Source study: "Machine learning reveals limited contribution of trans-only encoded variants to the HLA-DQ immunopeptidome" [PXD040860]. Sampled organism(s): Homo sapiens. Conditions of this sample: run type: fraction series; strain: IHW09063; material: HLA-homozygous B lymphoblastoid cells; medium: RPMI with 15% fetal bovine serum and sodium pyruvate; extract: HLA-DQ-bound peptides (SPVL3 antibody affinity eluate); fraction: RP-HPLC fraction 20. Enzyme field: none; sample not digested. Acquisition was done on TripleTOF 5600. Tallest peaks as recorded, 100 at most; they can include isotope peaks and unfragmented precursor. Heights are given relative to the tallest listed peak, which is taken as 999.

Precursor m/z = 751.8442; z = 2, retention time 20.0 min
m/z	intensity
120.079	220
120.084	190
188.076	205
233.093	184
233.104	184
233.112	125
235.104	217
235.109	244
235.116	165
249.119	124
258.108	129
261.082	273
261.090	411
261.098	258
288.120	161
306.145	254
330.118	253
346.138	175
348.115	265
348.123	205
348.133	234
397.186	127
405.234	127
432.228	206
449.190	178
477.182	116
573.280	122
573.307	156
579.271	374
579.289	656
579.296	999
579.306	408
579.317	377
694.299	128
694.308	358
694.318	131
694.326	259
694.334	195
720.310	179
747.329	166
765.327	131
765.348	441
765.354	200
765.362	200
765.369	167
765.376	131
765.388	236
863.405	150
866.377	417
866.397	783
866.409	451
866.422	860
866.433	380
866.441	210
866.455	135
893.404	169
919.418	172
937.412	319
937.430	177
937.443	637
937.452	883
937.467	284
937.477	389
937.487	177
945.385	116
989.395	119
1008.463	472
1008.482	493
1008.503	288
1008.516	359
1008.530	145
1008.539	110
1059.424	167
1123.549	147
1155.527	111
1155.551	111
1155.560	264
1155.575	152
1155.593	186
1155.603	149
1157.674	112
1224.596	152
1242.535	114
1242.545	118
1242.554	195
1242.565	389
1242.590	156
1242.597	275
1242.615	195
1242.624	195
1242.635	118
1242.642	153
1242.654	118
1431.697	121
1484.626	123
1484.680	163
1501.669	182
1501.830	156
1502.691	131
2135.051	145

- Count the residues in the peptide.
  The peptide has 13 residues.

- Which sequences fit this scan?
  MESFAATADFREQ
Chance of being right: 0.99

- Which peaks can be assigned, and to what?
  imm(F) 120.079 | a(2) 233.093 | y(2)-H2O 258.108 | b(2) 261.090 | internal TAD 288.120 | internal SFA 306.145 | b(3)-H2O 330.118 | b(3) 348.123 | y(3) 432.228 | b(4)-H2O 477.182 | y(4) 579.289 | y(5) 694.318 | b(7)-H2O 720.310 | y(6)-H2O 747.329 | y(6) 765.354 | y(7) 866.397 | y(8)-H2O 919.418 | y(8) 937.443 | y(9) 1008.482 | y(10) 1155.551 | y(11)-H2O 1224.596 | y(11) 1242.565

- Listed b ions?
  b2 and b3.

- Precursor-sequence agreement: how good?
  The error is +15.4 ppm, given a calculated m/z of 751.8326.